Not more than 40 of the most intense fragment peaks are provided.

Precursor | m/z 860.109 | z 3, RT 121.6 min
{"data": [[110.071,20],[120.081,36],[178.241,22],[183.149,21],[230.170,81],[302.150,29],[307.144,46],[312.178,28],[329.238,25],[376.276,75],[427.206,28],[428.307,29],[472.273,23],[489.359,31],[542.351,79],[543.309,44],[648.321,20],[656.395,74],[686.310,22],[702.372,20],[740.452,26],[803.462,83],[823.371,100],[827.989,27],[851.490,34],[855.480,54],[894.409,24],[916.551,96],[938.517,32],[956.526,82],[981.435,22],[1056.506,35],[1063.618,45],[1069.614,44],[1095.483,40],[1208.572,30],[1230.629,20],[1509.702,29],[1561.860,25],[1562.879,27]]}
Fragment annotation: y2 +RH at 312.178, y3 +D at 427.206, y7 at 823.371, y8 +A at 894.409, y9 +S at 981.435, y10 +N at 1095.483, y11 +L at 1208.572, y14 +PGF at 1509.702, b1 +(tmt)-V at 329.238, b2 +V at 428.307, b3 +N at 542.351, b5 +PT at 740.452, b6 +N(deam) at 855.480, b7 +T at 956.526, b8 +I at 1069.614, b7-H2O at 938.517, internal PGF at 302.150, imm(H) at 110.071, imm(F) at 120.081, intact tag at 230.170
Ranking:
1. (tmt)-VVNPTN(deam)TIPGFLNSAPSPDDRH 99%
Molecular formula: C110[13C]4H177N30[15N]O37; Intensity explained: 52%; Bonds covered: 14 of 21; Organism: Felis catus; Residues the ladder does not order: P4-T5, P9-F11, P16-D19, R21-H22

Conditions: The sample was obtained from Felis catus. The sample: material: kidney medulla. Protein cleavage by trypsin. Tandem mass spectra were obtained on Orbitrap Fusion Lumos.